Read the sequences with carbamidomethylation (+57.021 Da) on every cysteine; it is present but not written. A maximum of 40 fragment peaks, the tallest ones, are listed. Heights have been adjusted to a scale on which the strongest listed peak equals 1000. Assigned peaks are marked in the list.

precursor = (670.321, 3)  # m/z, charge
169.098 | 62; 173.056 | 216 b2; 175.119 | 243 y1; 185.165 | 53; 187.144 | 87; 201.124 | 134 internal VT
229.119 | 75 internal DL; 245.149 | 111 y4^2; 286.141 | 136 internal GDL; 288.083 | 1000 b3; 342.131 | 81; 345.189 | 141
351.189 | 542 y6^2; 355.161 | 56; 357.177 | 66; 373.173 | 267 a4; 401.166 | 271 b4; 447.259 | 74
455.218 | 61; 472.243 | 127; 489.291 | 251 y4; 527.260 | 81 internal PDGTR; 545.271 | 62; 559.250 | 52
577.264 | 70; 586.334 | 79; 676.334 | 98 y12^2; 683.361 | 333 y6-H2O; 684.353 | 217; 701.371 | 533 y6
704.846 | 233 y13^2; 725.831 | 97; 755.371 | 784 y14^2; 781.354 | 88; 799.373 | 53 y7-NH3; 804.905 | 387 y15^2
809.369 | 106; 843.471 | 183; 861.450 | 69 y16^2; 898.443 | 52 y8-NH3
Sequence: N(deam)GDLVTGSYSVVDPDGTRR (confidence 98%)
Intensity explained: 77%; Backbone bonds with an ion: 9 of 18; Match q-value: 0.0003; Source protein: Larval cuticle protein (100101156, Q2F5V5); Position in protein: 56-74; Measured neutral mass: 2007.941 Da; Residues whose order the peaks leave open: N1-G2, S8-D13, P14-D15, G16-R18

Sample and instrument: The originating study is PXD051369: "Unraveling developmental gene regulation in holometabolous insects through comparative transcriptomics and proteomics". The sample comes from Bombyx mori. Conditions of this sample: material: whole animal; time: pupa, day 3 post-pupation; stage: pupa. Digestion of the proteins employed trypsin. Acquisition: HCD on Orbitrap Exploris 480.